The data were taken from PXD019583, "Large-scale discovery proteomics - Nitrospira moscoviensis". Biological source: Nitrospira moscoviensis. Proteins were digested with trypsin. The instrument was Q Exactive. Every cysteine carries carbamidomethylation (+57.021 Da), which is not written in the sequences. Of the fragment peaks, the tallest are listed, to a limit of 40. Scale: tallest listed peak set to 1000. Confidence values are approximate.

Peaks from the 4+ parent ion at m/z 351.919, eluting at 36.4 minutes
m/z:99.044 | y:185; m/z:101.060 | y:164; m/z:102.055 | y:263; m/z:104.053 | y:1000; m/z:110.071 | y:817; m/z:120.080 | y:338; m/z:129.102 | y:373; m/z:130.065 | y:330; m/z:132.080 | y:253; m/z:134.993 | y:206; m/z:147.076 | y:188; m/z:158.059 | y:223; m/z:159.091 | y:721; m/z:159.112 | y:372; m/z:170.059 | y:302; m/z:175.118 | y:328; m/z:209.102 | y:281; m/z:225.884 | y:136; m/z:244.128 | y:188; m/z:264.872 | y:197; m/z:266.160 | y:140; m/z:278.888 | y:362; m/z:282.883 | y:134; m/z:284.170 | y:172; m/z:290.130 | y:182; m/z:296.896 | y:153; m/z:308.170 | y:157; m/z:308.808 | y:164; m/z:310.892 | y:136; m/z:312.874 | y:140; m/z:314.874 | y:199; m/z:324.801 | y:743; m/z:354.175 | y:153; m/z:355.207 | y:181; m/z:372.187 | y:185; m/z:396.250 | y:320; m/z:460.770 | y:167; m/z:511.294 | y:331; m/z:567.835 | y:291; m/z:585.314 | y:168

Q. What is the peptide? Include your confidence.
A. KDQMMWMVAHK
How sure: 99%
Lower-ranked matches: none in contention

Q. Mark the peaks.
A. {"104.053": "immonium M", "110.071": "immonium H", "129.102": "y1-H2O", "159.091": "immonium W", "244.128": "b2", "266.160": "y2-H2O", "284.170": "y2", "308.170": "internal VAH", "354.175": "b3-H2O", "355.207": "y3", "372.187": "b3", "585.314": "y5"}